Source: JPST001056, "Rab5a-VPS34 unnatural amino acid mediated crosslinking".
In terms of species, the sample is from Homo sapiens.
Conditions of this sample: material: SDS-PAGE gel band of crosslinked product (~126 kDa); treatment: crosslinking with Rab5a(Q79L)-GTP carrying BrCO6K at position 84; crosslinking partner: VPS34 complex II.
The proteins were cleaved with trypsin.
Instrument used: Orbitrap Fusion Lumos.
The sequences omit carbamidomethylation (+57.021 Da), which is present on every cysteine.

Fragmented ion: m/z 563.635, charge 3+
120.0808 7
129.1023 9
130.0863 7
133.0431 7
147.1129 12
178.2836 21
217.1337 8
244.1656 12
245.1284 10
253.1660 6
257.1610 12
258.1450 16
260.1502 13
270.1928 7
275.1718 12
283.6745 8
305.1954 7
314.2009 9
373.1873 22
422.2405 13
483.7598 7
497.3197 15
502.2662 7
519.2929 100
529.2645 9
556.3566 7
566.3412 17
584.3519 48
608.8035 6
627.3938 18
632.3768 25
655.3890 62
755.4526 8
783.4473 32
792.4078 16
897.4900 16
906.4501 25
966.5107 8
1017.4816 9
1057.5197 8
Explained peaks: 147.1129 = y1 | 275.1718 = y2 | 422.2405 = y3 | 519.2929 = y4 | 260.1502 = y4++ | 632.3768 = y5 | 792.4078 = y6 | 906.4501 = y7 | 270.1928 = b2 | 497.3197 = b4 | 584.3519 = b5 | 655.3890 = b6 | 783.4473 = b7 | 897.4900 = b8 | 1057.5197 = b9 | 529.2645 = b9++ | 129.1023 = y1-H2O | 130.0863 = y1-NH3 | 257.1610 = y2-H2O | 258.1450 = y2-NH3 | 502.2662 = y4-NH3 | 1017.4816 = y8-NH3 | 253.1660 = b2-NH3 | 566.3412 = b5-H2O | 283.6745 = b5-H2O++ | 556.3566 = a5 | 627.3938 = a6 | 755.4526 = a7 | 217.1337 = int PF-CO | 245.1284 = int PF | 373.1873 = int PFQ | 120.0808 = immonium F | 133.0431 = immonium C(cam)
Best candidate: IRLNSAQNCLPFQK (0.99)
Theoretical neutral mass: 1687.8828 Da
Matched intensity: 89%
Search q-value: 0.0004
Stretches of unproven order: I1-R2, L3-N4